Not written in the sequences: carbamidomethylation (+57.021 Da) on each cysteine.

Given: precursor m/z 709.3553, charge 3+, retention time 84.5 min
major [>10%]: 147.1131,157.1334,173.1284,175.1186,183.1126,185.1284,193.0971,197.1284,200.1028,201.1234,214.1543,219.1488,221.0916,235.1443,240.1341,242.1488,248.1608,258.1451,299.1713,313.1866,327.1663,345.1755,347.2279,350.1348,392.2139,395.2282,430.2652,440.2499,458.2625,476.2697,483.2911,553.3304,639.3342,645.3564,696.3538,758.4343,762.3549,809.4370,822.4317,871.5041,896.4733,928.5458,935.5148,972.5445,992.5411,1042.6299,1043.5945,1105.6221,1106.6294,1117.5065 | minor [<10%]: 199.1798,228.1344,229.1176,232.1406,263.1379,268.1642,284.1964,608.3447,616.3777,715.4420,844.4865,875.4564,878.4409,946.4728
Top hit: LSGSLIDGSGDDLSLGYEVTK
ID confidence: confident
PTMs: none
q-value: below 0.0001
Protein: Uncharacterized protein (PANT1444_LOCUS14350, A0A7S0EX36)
Species: Phaeocystis antarctica
Residues the ladder does not order: L1-S2, I6-D12
Peak labels: 147.1131 is y1, 173.1284 is a2, 183.1126 is b2-H2O, 193.0971 is int GY-CO, 201.1234 is b2, 221.0916 is int GY, 229.1176 is int ID, 240.1341 is b3-H2O, 248.1608 is y2, 258.1451 is b3, 327.1663 is b4-H2O, 345.1755 is b4, 347.2279 is y3, 350.1348 is int GYE, 430.2652 is a5, 440.2499 is b5-H2O, 458.2625 is b5, 476.2697 is y4, 553.3304 is b6-H2O, 639.3342 is y5, 696.3538 is y6, 809.4370 is y7, 896.4733 is y8, 992.5411 is y9-NH3, 1117.5065 is b12

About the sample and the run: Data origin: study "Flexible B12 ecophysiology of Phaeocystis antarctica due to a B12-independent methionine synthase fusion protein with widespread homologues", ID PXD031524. The specimen is from Phaeocystis antarctica. Protein digestion was performed with trypsin. Instrument = Q Exactive.